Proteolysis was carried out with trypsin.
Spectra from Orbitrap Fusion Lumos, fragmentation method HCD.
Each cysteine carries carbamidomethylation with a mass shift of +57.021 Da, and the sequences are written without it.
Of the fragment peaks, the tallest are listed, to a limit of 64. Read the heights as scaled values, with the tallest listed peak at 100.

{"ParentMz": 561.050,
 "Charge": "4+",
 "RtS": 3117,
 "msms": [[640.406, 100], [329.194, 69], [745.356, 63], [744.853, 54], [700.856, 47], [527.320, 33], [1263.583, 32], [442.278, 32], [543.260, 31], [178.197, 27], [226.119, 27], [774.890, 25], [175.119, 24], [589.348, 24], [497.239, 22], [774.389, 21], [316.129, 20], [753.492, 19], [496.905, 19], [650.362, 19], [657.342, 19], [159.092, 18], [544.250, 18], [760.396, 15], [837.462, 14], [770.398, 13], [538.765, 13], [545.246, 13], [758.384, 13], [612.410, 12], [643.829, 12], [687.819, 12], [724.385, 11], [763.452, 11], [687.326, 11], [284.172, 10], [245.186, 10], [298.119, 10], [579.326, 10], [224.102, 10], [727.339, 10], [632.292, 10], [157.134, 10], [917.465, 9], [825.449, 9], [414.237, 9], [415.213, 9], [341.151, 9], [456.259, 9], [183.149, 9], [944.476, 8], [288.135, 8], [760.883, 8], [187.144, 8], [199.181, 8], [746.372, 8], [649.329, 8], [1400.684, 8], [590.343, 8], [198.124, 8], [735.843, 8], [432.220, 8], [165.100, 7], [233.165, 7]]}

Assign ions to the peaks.
- y2, 284.172
- y3, 415.213
- y4, 544.250
- y5, 657.342
- y6, 758.384
- y7, 944.476
- y10, 1263.583
- y10^2+, 632.292
- y12^2+, 744.853
- y12^3+, 496.905
- b4, 414.237
- b5, 527.320
- b6, 640.406
- b7, 753.492
- y11-H2O^2+, 687.326
- y11-NH3^2+, 687.819
- y12-H2O^2+, 735.843
- a6, 612.410
- Imm-W, 159.092
- y12^3+ isotope, 497.239
- y12^2+ isotope, 745.356

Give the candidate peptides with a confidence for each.
KGEVLLIPQN(deam)GFWTLEMHK, 0.95

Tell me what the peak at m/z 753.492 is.
The annotation at m/z 753.492 is b7, which stands for the first 7 residues (KGEVLLI), charge 1+.